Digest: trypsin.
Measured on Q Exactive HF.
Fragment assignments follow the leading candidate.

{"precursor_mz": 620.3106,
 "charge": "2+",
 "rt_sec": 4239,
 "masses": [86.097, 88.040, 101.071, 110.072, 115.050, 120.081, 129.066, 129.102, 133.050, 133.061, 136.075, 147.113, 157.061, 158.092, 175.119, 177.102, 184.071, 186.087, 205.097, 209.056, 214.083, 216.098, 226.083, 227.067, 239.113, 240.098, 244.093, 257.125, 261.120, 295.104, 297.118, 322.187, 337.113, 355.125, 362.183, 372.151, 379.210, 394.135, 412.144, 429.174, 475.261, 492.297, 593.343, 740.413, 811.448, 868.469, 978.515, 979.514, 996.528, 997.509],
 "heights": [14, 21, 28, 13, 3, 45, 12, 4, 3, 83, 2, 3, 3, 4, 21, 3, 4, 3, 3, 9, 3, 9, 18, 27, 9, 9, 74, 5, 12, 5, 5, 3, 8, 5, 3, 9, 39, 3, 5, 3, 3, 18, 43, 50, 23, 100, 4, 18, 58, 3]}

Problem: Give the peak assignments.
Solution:
* 175.119 = y1
* 322.187 = y2
* 379.210 = y3
* 492.297 = y4
* 593.343 = y5
* 740.413 = y6
* 811.448 = y7
* 868.469 = y8
* 996.528 = y9
* 244.093 = b2
* 372.151 = b3
* 429.174 = b4
* 158.092 = y1-NH3
* 362.183 = y3-NH3
* 978.515 = y9-H2O
* 226.083 = b2-H2O
* 227.067 = b2-NH3
* 355.125 = b3-NH3
* 412.144 = b4-NH3
* 88.040 = a1
* 216.098 = a2
* 129.066 = internal GA
* 177.102 = internal GF-CO
* 186.087 = internal QG
* 205.097 = internal GF
* 257.125 = internal QQ
* 86.097 = imm L/I
* 101.071 = imm Q
* 120.081 = imm F

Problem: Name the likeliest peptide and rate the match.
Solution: DQQGAFTIGFR (firm, 99%)

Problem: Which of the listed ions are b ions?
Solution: b2, b3 and b4.

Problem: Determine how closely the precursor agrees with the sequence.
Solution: The calculated m/z comes out at 620.3095, for an error of +1.8 ppm.